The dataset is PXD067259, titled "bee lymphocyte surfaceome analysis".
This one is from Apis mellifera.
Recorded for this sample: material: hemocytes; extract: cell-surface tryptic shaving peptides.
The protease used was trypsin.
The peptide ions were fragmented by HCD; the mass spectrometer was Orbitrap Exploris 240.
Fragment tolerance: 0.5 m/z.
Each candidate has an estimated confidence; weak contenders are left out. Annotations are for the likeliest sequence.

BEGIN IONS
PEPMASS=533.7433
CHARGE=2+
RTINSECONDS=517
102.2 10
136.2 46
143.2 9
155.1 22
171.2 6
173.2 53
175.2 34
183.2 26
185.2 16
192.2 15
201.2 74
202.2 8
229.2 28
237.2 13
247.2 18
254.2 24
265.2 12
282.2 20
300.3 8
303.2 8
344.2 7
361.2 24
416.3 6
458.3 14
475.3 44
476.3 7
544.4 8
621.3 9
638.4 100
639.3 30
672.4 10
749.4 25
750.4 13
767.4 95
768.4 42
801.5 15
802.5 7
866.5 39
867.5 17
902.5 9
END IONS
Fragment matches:
102.2,a(1)+
136.2,Y immonium
173.2,a(2)+
175.2,y(1)+
183.2,b(2)-H2O+
201.2,b(2)+
229.2,y(4)-H2O++
282.2,b(3)-H2O+
300.3,b(3)+
344.2,y(3)-NH3+
361.2,y(3)+
458.3,y(4)-NH3+
475.3,y(4)+
476.3,y(4)+ isotope
621.3,y(5)-NH3+
638.4,y(5)+
639.3,y(5)+ isotope
749.4,y(6)-H2O+
767.4,y(6)+
768.4,y(6)+ isotope
866.5,y(7)+
867.5,y(7)+ isotope
Peptide candidates: {"EAVEYNGER": "99%"}
Monoisotopic mass: 1065.4727 Da | Precursor mass error: -0.6 ppm | Share of listed intensity explained: 78% | Bond coverage: 6 of 8 | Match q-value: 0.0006 | Source protein: Protein disulfide-isomerase (LOC551435, A0A7M7SQD3) | Taxon: Apis mellifera | Observed mass: 1065.472 Da | Order not fixed by the main ion series: E1-A2, G7-E8